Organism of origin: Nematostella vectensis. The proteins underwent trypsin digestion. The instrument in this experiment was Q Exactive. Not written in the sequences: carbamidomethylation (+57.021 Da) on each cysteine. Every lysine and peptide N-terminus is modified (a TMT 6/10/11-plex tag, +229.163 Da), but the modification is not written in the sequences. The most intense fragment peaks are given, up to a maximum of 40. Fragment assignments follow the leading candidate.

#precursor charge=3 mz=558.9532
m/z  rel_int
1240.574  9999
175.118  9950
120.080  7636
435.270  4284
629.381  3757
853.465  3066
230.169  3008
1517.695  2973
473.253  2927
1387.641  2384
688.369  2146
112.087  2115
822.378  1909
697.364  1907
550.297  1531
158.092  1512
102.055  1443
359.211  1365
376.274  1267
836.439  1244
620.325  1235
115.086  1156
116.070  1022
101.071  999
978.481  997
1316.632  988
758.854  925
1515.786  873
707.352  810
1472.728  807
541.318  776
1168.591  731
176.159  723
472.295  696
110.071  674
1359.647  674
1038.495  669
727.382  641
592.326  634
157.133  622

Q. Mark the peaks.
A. 175.118 y(1) +R, 435.270 y(3) +FI, 550.297 y(4) +D, 697.364 y(5) +F, 853.465 y(6) +R, 1316.632 y(10), 359.211 b(1) +E, 473.253 b(2) +N, 620.325 b(3) +F, 707.352 b(4) +S, 822.378 b(5) +D, 978.481 b(6) +R, 1240.574 b(8) +FD, 1387.641 b(9) +F, 158.092 y(1)-NH3, 836.439 y(6)-NH3, 1038.495 y(8)-NH3, 592.326 a(3), 1359.647 a(9), 102.055 imm. E, 112.087 imm. R-NH3, 120.080 imm. F, 230.169 intact tag

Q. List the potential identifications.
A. {"ENFSDRFDFIR": 0.99}

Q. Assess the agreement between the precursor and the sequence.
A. The calculated value is m/z 558.9528, and the resulting error is +0.8 ppm.

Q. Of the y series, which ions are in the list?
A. y1, y3, y4, y5, y6 and y10.